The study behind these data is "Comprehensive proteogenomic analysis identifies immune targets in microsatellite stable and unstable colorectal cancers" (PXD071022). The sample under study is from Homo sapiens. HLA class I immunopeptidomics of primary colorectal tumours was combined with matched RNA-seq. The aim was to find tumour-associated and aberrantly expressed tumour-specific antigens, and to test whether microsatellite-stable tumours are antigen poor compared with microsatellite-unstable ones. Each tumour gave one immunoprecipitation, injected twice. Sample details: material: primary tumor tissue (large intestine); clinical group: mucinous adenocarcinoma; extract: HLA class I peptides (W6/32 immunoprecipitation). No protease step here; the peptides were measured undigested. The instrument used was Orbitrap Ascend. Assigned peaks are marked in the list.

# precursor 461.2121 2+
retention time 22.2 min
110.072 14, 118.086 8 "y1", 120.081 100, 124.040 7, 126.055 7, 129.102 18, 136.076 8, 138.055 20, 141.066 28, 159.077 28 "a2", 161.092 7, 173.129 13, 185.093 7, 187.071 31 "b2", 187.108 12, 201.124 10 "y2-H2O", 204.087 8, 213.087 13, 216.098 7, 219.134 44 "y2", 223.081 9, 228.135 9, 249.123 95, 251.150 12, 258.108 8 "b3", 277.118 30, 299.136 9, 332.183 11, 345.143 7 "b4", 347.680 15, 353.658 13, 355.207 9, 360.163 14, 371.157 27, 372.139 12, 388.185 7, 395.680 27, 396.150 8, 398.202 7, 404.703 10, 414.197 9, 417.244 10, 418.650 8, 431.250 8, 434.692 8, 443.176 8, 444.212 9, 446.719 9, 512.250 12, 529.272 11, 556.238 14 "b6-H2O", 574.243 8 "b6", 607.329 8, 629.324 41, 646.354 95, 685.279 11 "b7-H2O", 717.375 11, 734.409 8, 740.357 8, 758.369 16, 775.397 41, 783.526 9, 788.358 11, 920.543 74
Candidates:
1. GEASQTETV, probability 0.90
Elemental formula: C36H60N10O18; Monoisotopic mass: 920.4087 Da; Precursor mass error: +1.0 ppm; Share of listed intensity explained: 14%; Cleavages seen: 6 of 8; Protein match: Oxysterol-binding protein-related protein 8 (OSBPL8, Q9BZF1); Position in protein: 391-399; Organism: Homo sapiens; Precursor neutral mass: 920.410 Da; Stretches of unproven order: G1-E2, Q5-T6